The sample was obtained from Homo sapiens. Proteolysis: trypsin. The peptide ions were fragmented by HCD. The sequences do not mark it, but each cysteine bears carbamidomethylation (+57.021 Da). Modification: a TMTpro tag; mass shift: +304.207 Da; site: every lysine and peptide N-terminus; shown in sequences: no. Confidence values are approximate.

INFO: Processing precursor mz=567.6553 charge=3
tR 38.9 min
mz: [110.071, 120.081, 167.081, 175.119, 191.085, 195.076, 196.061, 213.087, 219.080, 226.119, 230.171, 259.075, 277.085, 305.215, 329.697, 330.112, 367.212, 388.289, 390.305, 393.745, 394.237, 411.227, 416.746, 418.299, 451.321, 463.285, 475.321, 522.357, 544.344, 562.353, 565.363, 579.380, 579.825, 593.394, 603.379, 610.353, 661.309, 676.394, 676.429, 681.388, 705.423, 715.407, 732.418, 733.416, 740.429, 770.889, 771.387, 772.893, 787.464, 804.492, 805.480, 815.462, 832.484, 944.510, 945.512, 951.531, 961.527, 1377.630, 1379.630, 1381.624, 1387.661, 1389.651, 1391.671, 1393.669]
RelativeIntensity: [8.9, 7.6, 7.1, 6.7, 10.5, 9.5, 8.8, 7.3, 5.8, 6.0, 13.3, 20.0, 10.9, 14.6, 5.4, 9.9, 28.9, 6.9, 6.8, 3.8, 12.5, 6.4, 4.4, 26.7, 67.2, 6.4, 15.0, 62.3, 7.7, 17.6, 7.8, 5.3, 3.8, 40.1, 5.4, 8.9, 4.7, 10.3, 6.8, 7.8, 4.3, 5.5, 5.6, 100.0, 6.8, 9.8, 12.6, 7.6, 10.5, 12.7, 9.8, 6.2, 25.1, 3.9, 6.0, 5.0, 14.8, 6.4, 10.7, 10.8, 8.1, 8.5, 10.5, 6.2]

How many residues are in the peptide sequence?
11 residues long.

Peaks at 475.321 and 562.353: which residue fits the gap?
Gap: 87.032 | Match: serine (S) | Residue mass: 87.032

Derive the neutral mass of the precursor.
1699.944 Da, found by subtracting 1.00728 from the m/z and multiplying the difference by 3.

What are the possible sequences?
  IGSNGVEM[Oxidation]AAK	firm

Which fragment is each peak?
191.085 int(M[Oxidation]A-CO)
219.080 int(M[Oxidation]A)
259.075 int(EM[Oxidation]-H2O)
277.085 int(EM[Oxidation])
305.215 whole tag
390.305 a1
418.299 b1
451.321 y1
475.321 b2
522.357 y2
544.344 b3-H2O
562.353 b3
593.394 y3
676.394 b4
676.429 y4-CH4SO
705.423 a5
715.407 b5-H2O
733.416 b5
740.429 y4
804.492 a6
815.462 b6-NH3
832.484 b6
944.510 b7-NH3
961.527 b7

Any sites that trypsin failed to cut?
Missed cleavages: none.

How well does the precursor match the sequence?
The deviation from the calculated m/z of 567.6547 is +1.0 ppm.

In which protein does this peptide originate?
Splicing regulator SDE2 (SDE2, Q6IQ49), residues 251 to 261.